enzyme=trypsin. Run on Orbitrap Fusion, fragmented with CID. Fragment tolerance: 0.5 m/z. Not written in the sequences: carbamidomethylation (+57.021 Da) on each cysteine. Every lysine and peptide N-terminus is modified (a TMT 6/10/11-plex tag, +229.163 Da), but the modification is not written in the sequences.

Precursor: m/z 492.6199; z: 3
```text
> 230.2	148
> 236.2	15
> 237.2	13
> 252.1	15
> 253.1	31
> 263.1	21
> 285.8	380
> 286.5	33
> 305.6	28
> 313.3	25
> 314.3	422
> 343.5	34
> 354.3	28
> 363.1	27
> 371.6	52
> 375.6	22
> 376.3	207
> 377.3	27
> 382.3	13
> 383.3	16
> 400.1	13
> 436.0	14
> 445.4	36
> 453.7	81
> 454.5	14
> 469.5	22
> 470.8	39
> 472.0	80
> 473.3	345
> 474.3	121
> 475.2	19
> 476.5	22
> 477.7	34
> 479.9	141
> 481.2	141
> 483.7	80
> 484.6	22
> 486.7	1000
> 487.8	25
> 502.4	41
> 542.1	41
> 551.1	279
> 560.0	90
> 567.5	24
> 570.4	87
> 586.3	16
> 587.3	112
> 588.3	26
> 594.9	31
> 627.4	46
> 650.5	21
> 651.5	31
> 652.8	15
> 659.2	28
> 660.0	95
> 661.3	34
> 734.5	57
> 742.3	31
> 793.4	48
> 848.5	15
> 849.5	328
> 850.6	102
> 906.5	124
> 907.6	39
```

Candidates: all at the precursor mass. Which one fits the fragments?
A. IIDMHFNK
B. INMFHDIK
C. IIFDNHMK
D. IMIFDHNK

(D)

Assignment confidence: 98%
Interpreted peaks: 314.3 y3²⁺, 371.6 y4²⁺, 376.3 y1, 377.3 y1 13C, 445.4 y5²⁺, 473.3 y2-NH3, 486.7 precursor-H2O³⁺, 551.1 b7²⁺, 567.5 y7²⁺, 570.4 b3-NH3, 587.3 b3, 588.3 b3 13C, 627.4 y3, 734.5 b4, 849.5 b5, 850.6 b5 13C